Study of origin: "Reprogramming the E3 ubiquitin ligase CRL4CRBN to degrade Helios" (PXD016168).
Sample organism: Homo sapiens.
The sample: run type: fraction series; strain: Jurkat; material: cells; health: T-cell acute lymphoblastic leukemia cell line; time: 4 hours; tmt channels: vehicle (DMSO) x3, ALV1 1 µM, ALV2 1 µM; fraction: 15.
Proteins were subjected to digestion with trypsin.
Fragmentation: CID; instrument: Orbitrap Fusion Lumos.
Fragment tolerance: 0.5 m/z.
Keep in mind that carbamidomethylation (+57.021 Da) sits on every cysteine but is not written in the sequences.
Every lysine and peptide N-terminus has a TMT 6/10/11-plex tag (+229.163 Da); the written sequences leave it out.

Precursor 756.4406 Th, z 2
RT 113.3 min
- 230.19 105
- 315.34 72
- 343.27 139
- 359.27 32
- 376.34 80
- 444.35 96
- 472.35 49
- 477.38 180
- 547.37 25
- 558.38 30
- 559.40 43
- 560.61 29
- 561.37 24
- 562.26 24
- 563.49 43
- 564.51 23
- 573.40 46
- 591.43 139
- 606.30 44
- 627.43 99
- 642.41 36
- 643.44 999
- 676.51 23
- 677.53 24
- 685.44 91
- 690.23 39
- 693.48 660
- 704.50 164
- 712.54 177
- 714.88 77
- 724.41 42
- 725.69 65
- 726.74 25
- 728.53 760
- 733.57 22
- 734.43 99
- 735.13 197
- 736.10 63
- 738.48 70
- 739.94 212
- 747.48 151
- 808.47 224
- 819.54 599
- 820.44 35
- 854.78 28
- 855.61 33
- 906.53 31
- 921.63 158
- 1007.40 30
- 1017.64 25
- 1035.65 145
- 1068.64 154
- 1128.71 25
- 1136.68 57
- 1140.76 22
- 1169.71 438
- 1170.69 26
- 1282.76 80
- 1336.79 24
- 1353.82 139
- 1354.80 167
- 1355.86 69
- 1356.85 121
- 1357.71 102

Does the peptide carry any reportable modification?
The answer is no.

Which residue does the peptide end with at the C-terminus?
Lysine, written K.

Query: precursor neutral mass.
It comes to 1510.867 Da, via (m/z − 1.00728) × 2.

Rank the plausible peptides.
1. ITFIDSETK (prob. 99%)

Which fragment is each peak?
315.34 -> a1; 343.27 -> b1; 359.27 -> y1-17; 376.34 -> y1; 444.35 -> b2; 477.38 -> y2; 563.49 -> a3; 573.40 -> b3-18; 591.43 -> b3; 606.30 -> y3; 693.48 -> y4; 704.50 -> b4; 747.48 -> precursor-18^2; 808.47 -> y5; 819.54 -> b5; 820.44 -> b5 13C; 906.53 -> b6; 921.63 -> y6; 1017.64 -> b7-18; 1035.65 -> b7; 1068.64 -> y7; 1136.68 -> b8; 1169.71 -> y8; 1170.69 -> y8 13C

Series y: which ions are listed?
y1, y2, y3, y4, y5, y6, y7 and y8.

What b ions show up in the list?
b1, b2, b3, b4, b5, b6, b7 and b8.

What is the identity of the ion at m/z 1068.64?
The ion y7 accounts for m/z 1068.64: the last 7 residues (FIDSETK), charge 1+.

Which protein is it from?
Serine/threonine-protein kinase 35 (STK35, Q8TDR2), residues 451 to 459.